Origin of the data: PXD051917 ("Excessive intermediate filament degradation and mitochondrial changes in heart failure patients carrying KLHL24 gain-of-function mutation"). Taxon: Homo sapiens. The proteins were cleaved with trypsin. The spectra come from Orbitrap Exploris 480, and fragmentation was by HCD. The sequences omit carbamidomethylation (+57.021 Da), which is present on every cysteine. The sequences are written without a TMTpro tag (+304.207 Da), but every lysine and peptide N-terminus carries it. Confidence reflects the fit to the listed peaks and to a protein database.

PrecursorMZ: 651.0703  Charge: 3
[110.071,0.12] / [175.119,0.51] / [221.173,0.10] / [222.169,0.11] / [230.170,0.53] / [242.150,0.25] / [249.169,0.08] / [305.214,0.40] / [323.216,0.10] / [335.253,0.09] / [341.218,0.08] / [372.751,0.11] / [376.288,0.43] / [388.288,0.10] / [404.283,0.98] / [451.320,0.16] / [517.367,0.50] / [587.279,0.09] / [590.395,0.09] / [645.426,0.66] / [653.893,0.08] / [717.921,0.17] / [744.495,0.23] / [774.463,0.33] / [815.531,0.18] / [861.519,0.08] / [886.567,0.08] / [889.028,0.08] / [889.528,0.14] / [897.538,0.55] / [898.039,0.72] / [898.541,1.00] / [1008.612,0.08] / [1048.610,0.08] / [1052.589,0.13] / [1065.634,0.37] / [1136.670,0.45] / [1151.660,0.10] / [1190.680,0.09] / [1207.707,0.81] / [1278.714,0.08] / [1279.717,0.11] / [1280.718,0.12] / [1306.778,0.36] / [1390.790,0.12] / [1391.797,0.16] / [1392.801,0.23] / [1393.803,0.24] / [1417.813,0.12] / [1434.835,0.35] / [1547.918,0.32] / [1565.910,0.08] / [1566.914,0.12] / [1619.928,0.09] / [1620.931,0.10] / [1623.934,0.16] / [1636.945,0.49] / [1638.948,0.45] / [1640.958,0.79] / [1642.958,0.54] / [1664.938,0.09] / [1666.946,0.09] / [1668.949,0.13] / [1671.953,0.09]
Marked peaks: 175.12 = y1; 1008.61 = y6; 1065.63 = y7; 1136.67 = y8; 1207.71 = y9; 1306.78 = y10; 653.89 = y10++; 1434.84 = y11; 717.92 = y11++; 1547.92 = y12; 774.46 = y12++; 404.28 = b1; 517.37 = b2; 645.43 = b3; 744.50 = b4; 815.53 = b5; 886.57 = b6; 590.40 = y2-NH3; 1048.61 = y7-NH3; 1190.68 = y9-NH3; 1417.81 = y11-NH3; 376.29 = a1; 242.15 = int IQ; 341.22 = int IQV; 305.21 = cleaved tag
Rank 1: VIQVAAGSSNLKR (confident)
Modified residues: only the fixed ones
Formula: C73[13C]14H153N21[15N]4O24
Precursor mass error: +1.0 ppm
Matched intensity: 48%
Backbone bonds with an ion: 8 of 12
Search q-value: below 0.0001